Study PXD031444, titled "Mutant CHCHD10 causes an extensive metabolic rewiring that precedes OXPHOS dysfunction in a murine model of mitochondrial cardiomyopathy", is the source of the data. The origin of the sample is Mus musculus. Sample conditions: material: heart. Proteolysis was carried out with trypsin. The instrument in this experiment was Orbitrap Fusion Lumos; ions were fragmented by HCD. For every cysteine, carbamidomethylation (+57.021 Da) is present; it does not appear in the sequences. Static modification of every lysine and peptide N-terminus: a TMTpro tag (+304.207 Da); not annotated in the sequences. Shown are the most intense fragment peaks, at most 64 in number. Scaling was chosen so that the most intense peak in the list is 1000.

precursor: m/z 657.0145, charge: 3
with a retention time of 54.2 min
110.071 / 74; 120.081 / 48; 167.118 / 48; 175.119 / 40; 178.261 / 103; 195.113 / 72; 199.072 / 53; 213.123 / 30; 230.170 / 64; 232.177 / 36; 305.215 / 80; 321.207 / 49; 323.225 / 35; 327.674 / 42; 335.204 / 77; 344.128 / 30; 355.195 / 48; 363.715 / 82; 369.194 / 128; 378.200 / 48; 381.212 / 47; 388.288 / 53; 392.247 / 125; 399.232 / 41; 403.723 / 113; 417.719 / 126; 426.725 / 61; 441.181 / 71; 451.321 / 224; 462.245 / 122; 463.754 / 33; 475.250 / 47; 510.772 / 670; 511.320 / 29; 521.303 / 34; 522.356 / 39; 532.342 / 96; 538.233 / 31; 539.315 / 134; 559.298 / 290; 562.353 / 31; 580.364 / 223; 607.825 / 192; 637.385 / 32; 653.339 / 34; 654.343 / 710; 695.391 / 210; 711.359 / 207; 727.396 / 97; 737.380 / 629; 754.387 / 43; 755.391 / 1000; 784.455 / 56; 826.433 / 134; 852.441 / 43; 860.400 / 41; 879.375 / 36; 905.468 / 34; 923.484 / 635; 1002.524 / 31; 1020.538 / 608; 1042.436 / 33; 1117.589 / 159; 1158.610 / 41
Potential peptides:
#1 SFDTPPPPMDEK - 99%
PTMs: only the fixed ones; Theoretical neutral mass: 1968.0160 Da; Precursor mass error: +2.9 ppm; Protein's organism: Mus musculus; Order not shown by the fragments: none
Annotation:
- 120.081: imm(F)
- 167.118: int PP-CO
- 195.113: int PP
- 305.215: tag ion
- 344.128: int PMD
- 392.247: b_1
- 441.181: int PPMD
- 451.321: y_1
- 462.245: y_5²⁺
- 510.772: y_6²⁺
- 511.320: a_2
- 521.303: b_2-H2O
- 538.233: int PPPMD
- 539.315: b_2
- 559.298: y_7²⁺
- 562.353: y_2-H2O
- 580.364: y_2
- 607.825: y_8²⁺
- 654.343: b_3
- 695.391: y_3
- 727.396: a_4
- 737.380: b_4-H2O
- 755.391: b_4
- 826.433: y_4
- 852.441: b_5
- 905.468: y_5-H2O
- 923.484: y_5
- 1002.524: y_6-H2O
- 1020.538: y_6
- 1117.589: y_7